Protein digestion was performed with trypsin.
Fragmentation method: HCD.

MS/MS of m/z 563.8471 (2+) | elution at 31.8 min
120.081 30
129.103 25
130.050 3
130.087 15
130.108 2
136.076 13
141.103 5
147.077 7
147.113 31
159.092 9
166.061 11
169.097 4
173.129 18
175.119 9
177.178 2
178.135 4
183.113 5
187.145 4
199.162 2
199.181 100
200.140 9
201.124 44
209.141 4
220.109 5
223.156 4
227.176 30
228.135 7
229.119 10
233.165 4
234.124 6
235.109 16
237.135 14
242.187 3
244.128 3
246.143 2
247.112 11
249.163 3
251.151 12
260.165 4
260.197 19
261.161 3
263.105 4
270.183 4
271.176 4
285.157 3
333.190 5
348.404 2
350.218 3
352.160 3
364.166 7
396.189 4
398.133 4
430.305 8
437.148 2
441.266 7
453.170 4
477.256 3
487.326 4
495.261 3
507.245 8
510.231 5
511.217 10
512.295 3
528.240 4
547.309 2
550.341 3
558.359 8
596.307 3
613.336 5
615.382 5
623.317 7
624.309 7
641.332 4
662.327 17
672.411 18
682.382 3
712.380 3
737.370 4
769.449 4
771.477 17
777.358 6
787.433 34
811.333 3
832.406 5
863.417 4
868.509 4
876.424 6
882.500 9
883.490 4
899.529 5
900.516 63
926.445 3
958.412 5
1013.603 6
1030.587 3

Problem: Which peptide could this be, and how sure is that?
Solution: LILDNGAGLIK
Conf.: 99%

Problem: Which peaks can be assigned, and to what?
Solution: 129.103 (y1-H2O+); 130.087 (y1-NH3+); 130.108 (y1-H2O+ 13C); 147.113 (y1+); 199.181 (a2+); 227.176 (b2+); 242.187 (y2-H2O+); 260.197 (y2+); 430.305 (y4+); 558.359 (y6+); 672.411 (y7+); 787.433 (y8+); 882.500 (y9-H2O+); 883.490 (y9-NH3+); 900.516 (y9+); 1013.603 (y10+)

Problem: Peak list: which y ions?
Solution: y1, y2, y4, y6, y7, y8, y9 and y10.

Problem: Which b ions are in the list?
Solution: b2.